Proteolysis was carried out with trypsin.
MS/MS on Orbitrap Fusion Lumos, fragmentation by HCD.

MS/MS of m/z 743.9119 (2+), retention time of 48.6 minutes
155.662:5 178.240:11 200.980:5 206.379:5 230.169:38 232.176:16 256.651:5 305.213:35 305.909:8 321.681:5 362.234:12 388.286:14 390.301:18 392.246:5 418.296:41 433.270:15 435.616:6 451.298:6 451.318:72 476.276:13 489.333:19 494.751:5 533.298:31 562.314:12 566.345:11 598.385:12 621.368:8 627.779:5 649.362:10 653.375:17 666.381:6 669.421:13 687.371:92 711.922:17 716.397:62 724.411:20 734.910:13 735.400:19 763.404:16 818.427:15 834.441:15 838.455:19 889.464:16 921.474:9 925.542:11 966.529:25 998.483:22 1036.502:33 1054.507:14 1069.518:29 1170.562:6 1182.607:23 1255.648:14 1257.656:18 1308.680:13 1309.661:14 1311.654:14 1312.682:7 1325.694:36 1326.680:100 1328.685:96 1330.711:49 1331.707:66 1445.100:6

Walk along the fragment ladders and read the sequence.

The precursor at m/z 743.9119 with charge 2+ has a neutral mass of 1485.809 Da.

We read the y series from the C-terminus, starting from water plus a proton (19.018):
y1 451.318: +432.300 = K(+304.21)
y2 566.345: +115.027 = D
y3 653.375: +87.030 = S
y4 724.411: +71.036 = A
y5 838.455: +114.044 = N
y6 998.483: +160.028 = C(+57.02)
y7 1069.518: +71.035 = A
Last y -> MH+ (whole peptide): 417.30 = L/I with the terminal +304.21

Start at 1.007 (a proton) and follow the b series from the N-terminus:
b1 418.296: +417.289 = L/I with the terminal +304.21
b2 489.333: +71.037 = A
b3 649.362: +160.029 = C(+57.02)
b4 763.404: +114.042 = N
b5 834.441: +71.037 = A
b6 921.474: +87.033 = S
b7 1036.502: +115.028 = D
Final b -> MH+ less water: 432.30 = K(+304.21)

We match the spectrum to (+304.21)-LAC(+57.02)NASDK(+304.21), calculated mass 1485.811 Da. Caveat: nothing in these steps tells L from I.

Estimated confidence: 99%
What each peak is:
ion	m/z
whole tag	305.21
a1	390.30
b1	418.30
y1	451.32
b2	489.33
y2	566.35
a3	621.37
b3	649.36
y3	653.38
y4	724.41
parent-H2O^2+	734.91
parent-NH3^2+	735.40
b4	763.40
b5	834.44
y5	838.46
b6	921.47
y6	998.48
b7	1036.50
y7	1069.52